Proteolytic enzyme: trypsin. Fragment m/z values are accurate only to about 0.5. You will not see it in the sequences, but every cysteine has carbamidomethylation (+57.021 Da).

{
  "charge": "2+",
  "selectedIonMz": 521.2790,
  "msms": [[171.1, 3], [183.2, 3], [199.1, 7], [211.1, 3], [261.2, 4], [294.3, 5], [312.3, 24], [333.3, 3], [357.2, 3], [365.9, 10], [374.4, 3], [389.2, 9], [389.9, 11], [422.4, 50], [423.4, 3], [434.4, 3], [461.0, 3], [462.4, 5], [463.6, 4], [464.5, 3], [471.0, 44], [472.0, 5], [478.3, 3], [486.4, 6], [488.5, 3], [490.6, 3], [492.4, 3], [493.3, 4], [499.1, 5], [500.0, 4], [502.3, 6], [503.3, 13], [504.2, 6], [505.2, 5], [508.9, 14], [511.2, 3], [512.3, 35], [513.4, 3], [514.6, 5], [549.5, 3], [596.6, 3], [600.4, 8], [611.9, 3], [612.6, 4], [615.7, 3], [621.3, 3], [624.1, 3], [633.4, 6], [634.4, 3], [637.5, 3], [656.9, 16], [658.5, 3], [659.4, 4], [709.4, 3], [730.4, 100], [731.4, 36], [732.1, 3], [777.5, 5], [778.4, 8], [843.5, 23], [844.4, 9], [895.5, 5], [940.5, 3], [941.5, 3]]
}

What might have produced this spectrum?
  TPLPNWWK, probability 99%

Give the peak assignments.
ion	m/z
y2	333.3
y4	633.4
y5	730.4
y5++	365.9
y6	843.5
y6++	422.4
y7	940.5
y7++	471.0
b2	199.1
b3	312.3
b6	709.4
b7	895.5
y3-NH3	502.3
a2	171.1
parent-H2O++	512.3
y4 13C	634.4
y5 13C	731.4
y6 13C	844.4